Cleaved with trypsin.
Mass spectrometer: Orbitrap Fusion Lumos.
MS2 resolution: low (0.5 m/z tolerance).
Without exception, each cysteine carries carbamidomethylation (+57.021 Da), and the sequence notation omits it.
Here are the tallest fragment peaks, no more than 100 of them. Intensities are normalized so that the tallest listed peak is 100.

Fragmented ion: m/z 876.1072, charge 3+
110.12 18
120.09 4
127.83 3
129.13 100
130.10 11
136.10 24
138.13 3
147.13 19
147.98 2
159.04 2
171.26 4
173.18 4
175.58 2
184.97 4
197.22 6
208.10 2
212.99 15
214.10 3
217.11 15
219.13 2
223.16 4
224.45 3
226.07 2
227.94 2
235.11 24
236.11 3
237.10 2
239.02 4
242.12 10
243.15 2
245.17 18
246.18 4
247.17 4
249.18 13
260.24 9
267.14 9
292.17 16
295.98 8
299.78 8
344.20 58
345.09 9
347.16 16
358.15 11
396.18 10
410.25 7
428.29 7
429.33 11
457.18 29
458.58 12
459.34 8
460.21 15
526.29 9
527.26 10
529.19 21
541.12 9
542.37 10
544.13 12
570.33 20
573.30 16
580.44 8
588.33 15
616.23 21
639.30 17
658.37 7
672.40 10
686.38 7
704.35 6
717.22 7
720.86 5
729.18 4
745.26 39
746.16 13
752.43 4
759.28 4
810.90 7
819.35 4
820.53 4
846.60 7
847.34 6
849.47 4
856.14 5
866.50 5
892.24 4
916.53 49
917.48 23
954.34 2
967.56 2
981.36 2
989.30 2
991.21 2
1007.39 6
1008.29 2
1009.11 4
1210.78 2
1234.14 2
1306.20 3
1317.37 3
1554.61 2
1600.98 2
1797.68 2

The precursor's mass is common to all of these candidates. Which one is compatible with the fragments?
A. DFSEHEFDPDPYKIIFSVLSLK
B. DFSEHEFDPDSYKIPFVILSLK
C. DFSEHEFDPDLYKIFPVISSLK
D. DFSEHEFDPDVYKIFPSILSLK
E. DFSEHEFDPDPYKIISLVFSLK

Option: B; peptide: DFSEHEFDPDSYKIPFVILSLK. b and y ions matched: 14 for A, 19 for B, 11 for C, 12 for D and 13 for E.

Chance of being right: 99%
Explained peaks:
mz,ion
147.13,y1
260.24,y2
347.16,y3
460.21,y4
573.30,y5
672.40,y6
819.35,y7
410.25,y7++
916.53,y8
704.35,y12++
810.90,y14++
616.23,b5
745.26,b6
892.24,b7
1007.39,b8
129.13,y1-H2O
242.12,y2-H2O
989.30,b8-H2O
235.11,a2
110.12,immonium H
120.09,immonium F
136.10,immonium Y
746.16,b6 isotope
917.48,y8 isotope
1008.29,b8 isotope